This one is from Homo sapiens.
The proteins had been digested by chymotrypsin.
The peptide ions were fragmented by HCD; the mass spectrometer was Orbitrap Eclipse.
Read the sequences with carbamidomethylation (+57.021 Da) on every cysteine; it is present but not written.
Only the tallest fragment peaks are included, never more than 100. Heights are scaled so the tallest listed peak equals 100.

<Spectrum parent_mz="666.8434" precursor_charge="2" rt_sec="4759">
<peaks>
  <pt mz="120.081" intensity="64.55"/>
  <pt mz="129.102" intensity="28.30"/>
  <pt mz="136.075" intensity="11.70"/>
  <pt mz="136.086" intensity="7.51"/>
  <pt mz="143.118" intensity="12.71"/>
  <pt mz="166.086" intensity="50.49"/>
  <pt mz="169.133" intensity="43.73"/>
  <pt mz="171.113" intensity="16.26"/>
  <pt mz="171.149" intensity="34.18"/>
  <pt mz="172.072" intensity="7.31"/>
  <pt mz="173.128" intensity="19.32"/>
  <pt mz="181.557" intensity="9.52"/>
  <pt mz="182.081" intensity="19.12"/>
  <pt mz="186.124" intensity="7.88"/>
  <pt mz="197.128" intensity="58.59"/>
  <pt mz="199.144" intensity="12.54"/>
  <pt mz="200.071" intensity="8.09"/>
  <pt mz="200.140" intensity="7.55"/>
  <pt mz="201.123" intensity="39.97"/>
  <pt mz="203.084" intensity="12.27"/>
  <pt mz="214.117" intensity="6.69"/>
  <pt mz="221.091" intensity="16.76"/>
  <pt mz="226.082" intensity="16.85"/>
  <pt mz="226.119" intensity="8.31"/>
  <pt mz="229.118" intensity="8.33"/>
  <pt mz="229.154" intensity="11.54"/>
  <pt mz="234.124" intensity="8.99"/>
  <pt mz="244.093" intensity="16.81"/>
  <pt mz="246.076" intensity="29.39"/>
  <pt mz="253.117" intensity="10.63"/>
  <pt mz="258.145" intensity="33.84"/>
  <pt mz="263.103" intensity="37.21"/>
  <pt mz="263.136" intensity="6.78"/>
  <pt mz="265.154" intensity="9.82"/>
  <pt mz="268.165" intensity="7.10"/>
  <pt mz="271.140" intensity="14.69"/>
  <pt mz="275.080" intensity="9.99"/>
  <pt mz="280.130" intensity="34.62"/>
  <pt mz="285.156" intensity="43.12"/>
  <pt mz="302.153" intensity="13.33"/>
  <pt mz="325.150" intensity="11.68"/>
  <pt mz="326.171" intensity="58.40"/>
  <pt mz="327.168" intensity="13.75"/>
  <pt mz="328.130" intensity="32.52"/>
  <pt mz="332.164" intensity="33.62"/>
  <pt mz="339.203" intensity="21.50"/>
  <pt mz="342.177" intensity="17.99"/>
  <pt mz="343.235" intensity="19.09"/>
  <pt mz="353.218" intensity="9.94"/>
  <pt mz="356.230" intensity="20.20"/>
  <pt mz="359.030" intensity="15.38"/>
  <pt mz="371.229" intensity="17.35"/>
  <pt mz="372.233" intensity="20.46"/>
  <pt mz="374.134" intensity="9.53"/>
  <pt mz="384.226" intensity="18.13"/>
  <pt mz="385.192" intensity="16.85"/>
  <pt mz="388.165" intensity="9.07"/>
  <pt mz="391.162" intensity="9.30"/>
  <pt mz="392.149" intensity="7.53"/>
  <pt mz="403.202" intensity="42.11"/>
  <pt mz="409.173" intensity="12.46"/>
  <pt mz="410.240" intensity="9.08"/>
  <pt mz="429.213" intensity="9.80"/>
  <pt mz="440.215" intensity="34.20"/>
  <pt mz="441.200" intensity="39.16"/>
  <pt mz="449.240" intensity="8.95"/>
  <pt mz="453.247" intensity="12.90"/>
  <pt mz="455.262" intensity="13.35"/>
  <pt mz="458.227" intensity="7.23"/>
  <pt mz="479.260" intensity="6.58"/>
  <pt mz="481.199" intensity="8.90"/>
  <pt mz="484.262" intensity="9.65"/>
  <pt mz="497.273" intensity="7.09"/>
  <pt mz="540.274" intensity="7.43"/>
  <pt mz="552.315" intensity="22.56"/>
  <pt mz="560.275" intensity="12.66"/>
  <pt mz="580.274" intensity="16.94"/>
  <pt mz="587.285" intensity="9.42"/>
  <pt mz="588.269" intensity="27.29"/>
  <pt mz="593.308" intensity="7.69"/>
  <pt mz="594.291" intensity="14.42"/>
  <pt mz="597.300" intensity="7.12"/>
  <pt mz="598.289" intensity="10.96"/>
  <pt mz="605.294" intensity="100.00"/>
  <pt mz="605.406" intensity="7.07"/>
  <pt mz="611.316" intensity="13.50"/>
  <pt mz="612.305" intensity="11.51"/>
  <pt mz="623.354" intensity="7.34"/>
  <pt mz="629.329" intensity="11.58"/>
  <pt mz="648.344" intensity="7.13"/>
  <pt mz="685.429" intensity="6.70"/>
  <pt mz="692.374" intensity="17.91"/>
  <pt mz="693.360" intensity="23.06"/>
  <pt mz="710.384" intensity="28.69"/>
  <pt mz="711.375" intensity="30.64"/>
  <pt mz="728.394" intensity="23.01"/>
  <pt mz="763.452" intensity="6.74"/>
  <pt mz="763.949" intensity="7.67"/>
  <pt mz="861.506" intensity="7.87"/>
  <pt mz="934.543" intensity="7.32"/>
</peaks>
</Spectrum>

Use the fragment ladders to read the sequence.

The neutral mass is 1331.672 Da for the 2+ precursor at m/z 666.8434.

Start at 19.018 (water plus a proton) and follow the y series from the C-terminus:
y1 166.086: +147.068 = F
y2 280.130: +114.044 = N
y3 409.173: +129.043 = E
y5 605.294: +196.121 = a gap that fits P + V (order open)
Step from the final y ion to the whole peptide (MH+): 727.39 = a gap of unknown composition

Beginning at a proton (1.007), read the b ions from the N-terminus:
b2 171.113: +170.106 = a gap that fits A + V, or G + L/I (order open)
b3 285.156: +114.043 = N
b4 384.226: +99.070 = V
b5 455.262: +71.036 = A
b7 629.329: +174.067 = tentatively S + S
b8 728.394: +99.065 = V

Together the steps give [170.106]NVA[174.067]V[196.121]ENF, with each open stretch written as its mass.

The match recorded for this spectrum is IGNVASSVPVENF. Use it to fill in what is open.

170.106 = IG (calculated 170.106)
174.067 = SS (calculated 174.064)
196.121 = PV (calculated 196.121)
Total: 1331.672 Da calculated, 1331.672 Da from the precursor.

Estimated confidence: very high
Explained peaks:
  120.081 imm(F)
  143.118 a2
  166.086 y1
  171.113 b2
  258.145 VAS internal
  263.103 y2-NH3
  271.140 GNV internal
  280.130 y2
  285.156 b3
  326.171 PVE internal
  342.177 GNVA internal
  356.230 a4
  384.226 b4
  391.162 y3-H2O
  392.149 y3-NH3
  409.173 y3
  440.215 PVEN internal
  455.262 b5
  587.285 y5-H2O
  588.269 y5-NH3
  605.294 y5
  611.316 b7-H2O
  612.305 b7-NH3
  629.329 b7
  710.384 b8-H2O
  711.375 b8-NH3
  728.394 b8